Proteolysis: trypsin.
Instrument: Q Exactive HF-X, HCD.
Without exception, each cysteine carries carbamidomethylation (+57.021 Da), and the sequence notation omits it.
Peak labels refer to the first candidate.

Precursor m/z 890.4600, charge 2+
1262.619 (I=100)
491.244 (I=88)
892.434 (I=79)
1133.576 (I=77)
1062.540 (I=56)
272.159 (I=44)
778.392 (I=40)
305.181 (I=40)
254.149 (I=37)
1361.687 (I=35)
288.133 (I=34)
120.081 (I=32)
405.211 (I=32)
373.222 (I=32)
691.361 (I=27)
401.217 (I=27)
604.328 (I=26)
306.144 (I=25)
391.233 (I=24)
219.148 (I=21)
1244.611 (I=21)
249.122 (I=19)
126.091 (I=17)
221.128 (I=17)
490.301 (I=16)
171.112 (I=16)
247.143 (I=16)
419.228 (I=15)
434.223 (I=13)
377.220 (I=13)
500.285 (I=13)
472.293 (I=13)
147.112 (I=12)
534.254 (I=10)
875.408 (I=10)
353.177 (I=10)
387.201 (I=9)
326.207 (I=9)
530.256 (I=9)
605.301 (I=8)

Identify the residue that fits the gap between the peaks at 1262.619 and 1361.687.
The difference is 99.068, which corresponds to valine (V), residue mass 99.068.

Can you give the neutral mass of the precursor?
Computed: 1778.905 Da. Method: (m/z − 1.00728) × 2.

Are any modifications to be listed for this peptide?
Yes (acetylation on K8).

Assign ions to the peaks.
1262.619,y12+
491.244,y5+
892.434,y9+
1133.576,y11+
1062.540,y10+
272.159,b3+
778.392,y8+
305.181,y3+
254.149,b3-H2O+
1361.687,y13+
288.133,GTF-H2O internal
120.081,Imm-F
405.211,GTFV internal
691.361,y7+
401.217,b4-H2O+
604.328,y6+
306.144,GTF internal
391.233,a4+
219.148,FV-CO internal
1244.611,y12-H2O+
249.122,TF internal
126.091,Imm-K(ac)-NH3
221.128,TF-CO internal
171.112,b2+
247.143,FV internal
419.228,b4+
434.223,y4+
500.285,b5-H2O+
147.112,y1+
875.408,y9-NH3+

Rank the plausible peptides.
1. IGTFVEAK[Acetyl]NSSIGEGTK, 99%

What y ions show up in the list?
y1, y3, y4, y5, y6, y7, y8, y9, y10, y11, y12 and y13.

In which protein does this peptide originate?
Bifunctional protein GlmU (glmU, Q8CJX6), residues 352 to 368.

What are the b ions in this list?
b2, b3 and b4.

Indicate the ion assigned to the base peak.
Peak at m/z 1262.619, assigned y12+: the last 12 residues (EAKNSSIGEGTK), charge 1+.